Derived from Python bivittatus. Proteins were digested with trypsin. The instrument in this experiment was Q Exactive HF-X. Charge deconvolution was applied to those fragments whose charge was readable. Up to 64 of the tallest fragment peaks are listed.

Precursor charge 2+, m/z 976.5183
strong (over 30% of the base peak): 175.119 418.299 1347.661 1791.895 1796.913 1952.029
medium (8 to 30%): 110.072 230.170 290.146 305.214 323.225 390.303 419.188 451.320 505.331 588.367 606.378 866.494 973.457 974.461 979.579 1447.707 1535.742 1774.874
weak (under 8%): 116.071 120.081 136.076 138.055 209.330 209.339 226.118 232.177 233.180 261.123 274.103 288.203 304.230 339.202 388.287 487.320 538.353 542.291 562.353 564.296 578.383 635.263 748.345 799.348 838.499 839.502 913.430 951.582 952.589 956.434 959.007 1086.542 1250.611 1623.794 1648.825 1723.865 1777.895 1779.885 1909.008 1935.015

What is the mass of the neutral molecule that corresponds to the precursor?
1951.022 Da. Working: subtract the proton mass 1.00728 from the m/z, then multiply by 2.

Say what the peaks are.
175.12 [y1]; 290.15 [y2]; 419.19 [y3]; 635.26 [y5]; 748.35 [y6]; 973.46 [y8]; 1086.54 [y9]; 1447.71 [y12]; 418.30 [b1]; 505.33 [b2]; 606.38 [b3]; 866.49 [b5]; 979.58 [b6]; 956.43 [y8-NH3]; 487.32 [b2-H2O]; 588.37 [b3-H2O]; 390.30 [a1]; 578.38 [a3]; 838.50 [a5]; 951.58 [a6]; 1952.03 [p]; 339.20 [int IPQ]; 136.08 [Imm-Y]; 305.21 [tag ion]; 974.46 [y8 13C]

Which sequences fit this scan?
(+304.21)-LSTPYIPQLTDEDR
Posterior probability: 99%

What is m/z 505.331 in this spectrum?
m/z 505.331 = b2; the first 2 residues (LS), charge 1+.